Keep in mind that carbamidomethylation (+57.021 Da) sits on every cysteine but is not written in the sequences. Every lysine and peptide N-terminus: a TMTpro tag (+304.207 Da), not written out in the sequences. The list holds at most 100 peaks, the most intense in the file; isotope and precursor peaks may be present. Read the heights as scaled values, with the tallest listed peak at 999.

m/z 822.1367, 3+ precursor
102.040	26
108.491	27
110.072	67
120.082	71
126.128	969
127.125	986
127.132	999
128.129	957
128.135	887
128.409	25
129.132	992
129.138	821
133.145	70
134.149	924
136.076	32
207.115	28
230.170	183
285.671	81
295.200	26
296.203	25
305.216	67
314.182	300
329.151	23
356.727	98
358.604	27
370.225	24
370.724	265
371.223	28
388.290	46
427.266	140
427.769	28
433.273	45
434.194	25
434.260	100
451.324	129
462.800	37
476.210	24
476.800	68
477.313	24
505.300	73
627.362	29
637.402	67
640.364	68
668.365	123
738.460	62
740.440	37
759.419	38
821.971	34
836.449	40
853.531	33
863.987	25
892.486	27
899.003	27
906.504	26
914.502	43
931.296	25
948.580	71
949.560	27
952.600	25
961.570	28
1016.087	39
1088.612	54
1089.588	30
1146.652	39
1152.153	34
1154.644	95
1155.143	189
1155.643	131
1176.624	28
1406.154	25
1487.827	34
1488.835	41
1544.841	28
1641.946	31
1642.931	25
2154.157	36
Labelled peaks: reporter 126.128, reporter 127.125, reporter 127.132, reporter 128.129, reporter 128.135, reporter 129.132, reporter 129.138, reporter 133.145, reporter 134.149, imm(Y) 136.076, whole tag 305.216, b1 434.260, y1 451.324, b2 505.300, y2 637.402, a3 640.364, b3 668.365, y3 738.460, b5 836.449, b13²⁺ 863.987, y13²⁺ 899.003, b14²⁺ 914.502, y5 948.580, y15²⁺ 1016.087, b7-NH3 1088.612
Possible sequences:
#1 EAYPALRPEANPLTWK - firm, 99%
PTMs: only the fixed ones; Formula: C102[13C]14H180N24[15N]4O30; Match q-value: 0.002; Protein: Alpha-aminoadipic semialdehyde synthase, mitochondrial (Aass, Q99K67); Residues: 746-761; Residues the ladder does not order: P4-A5, L6-N11, P12-L13

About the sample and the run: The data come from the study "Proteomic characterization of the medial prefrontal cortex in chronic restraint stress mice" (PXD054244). The sample material stems from Mus musculus. Experimental condition: material: medial prefrontal cortex. The digesting enzyme was trypsin. Acquisition instrument: Orbitrap Fusion Lumos.